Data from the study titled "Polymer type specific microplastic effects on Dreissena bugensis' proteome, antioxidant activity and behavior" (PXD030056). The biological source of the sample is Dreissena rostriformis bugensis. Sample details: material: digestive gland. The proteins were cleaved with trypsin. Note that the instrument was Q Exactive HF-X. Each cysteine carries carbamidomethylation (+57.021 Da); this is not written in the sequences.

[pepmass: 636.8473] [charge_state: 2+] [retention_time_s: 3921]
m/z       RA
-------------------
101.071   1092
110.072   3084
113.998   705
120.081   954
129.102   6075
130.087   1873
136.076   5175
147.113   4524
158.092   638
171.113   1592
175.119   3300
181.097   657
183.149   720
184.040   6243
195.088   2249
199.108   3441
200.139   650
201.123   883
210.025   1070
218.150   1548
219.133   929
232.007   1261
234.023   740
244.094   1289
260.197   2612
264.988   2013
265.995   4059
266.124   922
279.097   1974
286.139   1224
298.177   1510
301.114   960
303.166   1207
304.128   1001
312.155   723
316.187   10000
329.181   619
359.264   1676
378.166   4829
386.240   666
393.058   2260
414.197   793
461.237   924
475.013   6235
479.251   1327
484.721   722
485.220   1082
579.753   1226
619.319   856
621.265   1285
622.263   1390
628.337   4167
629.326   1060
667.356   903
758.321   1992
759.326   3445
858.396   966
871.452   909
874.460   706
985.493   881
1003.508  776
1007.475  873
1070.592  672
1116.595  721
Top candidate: RIETELENLR (fairly high)
Bond coverage: 7 of 9 | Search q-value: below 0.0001 | Stretches of unproven order: T4-E5, L6-E7
Fragment matches:
* 158.09 = y1-NH3
* 175.12 = y1
* 628.34 = precursor-NH3²⁺
* 629.33 = b5
* 871.45 = b7
* 874.46 = y7
* 985.49 = b8
* 1003.51 = y8
* 1116.60 = y9